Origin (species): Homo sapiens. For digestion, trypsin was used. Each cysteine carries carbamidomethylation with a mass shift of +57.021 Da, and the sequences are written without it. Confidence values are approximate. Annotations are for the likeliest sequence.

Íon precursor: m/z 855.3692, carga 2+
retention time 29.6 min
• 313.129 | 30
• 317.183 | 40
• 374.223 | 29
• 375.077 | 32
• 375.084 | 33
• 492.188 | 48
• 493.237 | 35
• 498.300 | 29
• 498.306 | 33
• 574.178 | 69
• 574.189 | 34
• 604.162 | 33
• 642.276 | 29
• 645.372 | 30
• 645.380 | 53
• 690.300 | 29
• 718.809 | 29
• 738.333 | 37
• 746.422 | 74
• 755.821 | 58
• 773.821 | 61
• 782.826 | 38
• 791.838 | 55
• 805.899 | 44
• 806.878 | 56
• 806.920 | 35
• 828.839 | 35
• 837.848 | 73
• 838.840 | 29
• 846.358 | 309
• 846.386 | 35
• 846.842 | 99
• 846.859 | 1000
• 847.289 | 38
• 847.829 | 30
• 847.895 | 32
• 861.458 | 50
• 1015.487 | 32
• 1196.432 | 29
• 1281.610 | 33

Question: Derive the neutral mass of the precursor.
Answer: M = (m/z − 1.00728) × 2 = 1708.724 Da.

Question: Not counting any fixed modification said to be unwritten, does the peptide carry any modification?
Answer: Yes, phosphorylation on Y4.

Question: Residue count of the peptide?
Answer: Length: 14 residues.

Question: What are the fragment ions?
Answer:
* 498.306 = y4+
* 645.372 = y5+ +F
* 746.422 = y6+ +T
* 861.458 = y7+ +D
* 690.300 = y11++
* 755.821 = y12++ +M
* 574.178 = b4+
* 782.826 = y13-NH3++
* 846.358 = precursor-H2O++
* 846.859 = precursor-NH3++
* 375.077 = internal-MY[Phospho]

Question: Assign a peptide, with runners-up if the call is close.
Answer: QAMY[Phospho]SSTDTFTHLK
How sure: very likely

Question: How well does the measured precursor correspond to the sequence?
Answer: Theoretical m/z = 855.3657, thus error = +4.1 ppm.